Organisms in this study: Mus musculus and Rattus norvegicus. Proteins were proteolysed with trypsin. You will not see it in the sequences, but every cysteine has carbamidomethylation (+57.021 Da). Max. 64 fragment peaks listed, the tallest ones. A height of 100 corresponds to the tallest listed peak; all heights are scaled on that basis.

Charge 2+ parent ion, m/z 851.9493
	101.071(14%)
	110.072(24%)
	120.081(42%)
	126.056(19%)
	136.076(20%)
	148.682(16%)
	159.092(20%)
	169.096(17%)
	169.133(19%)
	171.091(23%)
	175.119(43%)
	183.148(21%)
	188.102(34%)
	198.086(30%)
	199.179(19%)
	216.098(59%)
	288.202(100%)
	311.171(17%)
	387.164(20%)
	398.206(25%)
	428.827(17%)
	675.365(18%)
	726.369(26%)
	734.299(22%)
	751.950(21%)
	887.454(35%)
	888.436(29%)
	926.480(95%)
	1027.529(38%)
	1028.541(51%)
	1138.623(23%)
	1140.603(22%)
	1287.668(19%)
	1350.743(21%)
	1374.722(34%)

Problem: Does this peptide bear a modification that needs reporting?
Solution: The answer is no.

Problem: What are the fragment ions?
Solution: 110.072 (immonium H), 120.081 (immonium F), 175.119 (y1), 188.102 (a2), 198.086 (b2-H2O), 216.098 (b2), 288.202 (y2), 311.171 (b3-H2O), 398.206 (b4-H2O), 926.480 (y8), 1027.529 (y9), 1140.603 (y10), 1374.722 (y12)

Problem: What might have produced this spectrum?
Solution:
1. NTISFITPHAFADLR 98%

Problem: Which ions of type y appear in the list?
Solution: y1, y2, y8, y9, y10 and y12.

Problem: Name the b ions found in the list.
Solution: b2.